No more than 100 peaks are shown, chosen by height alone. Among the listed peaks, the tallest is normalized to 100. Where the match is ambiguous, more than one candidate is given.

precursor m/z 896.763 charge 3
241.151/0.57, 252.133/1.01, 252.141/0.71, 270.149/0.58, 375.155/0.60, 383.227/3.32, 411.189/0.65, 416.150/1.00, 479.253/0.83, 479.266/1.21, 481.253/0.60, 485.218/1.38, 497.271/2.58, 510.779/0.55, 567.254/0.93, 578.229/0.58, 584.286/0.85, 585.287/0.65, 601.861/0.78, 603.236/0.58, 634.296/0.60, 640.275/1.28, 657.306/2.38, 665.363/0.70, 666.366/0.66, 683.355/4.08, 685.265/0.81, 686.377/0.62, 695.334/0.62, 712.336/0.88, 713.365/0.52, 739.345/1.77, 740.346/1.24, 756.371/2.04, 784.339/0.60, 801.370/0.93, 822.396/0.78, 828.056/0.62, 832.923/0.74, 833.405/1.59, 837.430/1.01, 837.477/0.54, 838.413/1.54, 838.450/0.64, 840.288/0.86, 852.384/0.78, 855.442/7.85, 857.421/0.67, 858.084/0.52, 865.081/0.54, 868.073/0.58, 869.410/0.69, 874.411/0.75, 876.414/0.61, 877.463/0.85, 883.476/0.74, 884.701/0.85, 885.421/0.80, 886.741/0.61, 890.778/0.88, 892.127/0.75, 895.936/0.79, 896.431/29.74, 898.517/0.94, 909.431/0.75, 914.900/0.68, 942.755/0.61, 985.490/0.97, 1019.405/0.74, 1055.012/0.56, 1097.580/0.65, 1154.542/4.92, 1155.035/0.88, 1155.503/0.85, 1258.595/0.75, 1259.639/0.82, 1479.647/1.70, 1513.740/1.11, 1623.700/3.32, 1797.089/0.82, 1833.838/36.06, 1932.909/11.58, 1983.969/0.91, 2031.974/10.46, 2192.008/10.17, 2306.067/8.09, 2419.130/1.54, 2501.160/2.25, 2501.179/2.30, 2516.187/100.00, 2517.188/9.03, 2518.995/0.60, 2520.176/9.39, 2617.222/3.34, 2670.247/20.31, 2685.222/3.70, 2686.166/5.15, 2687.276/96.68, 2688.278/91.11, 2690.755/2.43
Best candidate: ATPLNC[Carbamidomethyl]VVPLGSPLNHGC[Carbamidomethyl]GTMYSSR, probable, 90%
Calculated monoisotopic mass: 2687.2618 Da
Matched intensity: 59%
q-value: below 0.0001
Source protein: Keratin-associated protein 7-1 (Krtap7-1, Q9D3I6)
Residues the ladder does not order: P9-L10, G11-S12, P13-R25
Annotation: 1479.65 y13, 1623.70 y15, 1833.84 y17, 1932.91 y18, 2031.97 y19, 2192.01 y20, 2306.07 y21, 2419.13 y22, 2516.19 y23, 1258.60 y23²⁺, 2617.22 y24, 383.23 b4, 497.27 b5, 657.31 b6, 756.37 b7, 855.44 b8, 252.13 b3-H2O, 479.27 b5-H2O, 640.28 b6-NH3, 739.35 b7-NH3, 837.43 b8-H2O, 838.41 b8-NH3, 2688.28 prec, 485.22 internal PLNC[Carbamidomethyl], 584.29 internal PLNC[Carbamidomethyl]V, 683.36 internal PLNC[Carbamidomethyl]VV, 585.29 internal PLNC[Carbamidomethyl]V 13C, 740.35 b7-NH3 13C, 2517.19 y23 13C

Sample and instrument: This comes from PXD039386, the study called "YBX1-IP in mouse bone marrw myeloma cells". Organism(s): Mus musculus. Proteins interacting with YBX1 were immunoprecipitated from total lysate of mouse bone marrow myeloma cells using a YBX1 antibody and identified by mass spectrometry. The sample: material: bone marrow myeloma cells; treatment: immunoprecipitation with anti-YBX1 antibody; extract: YBX1 immunoprecipitate, in-gel trypsin digest. Proteolysis: trypsin. Data were collected with CID fragmentation on Q Exactive HF.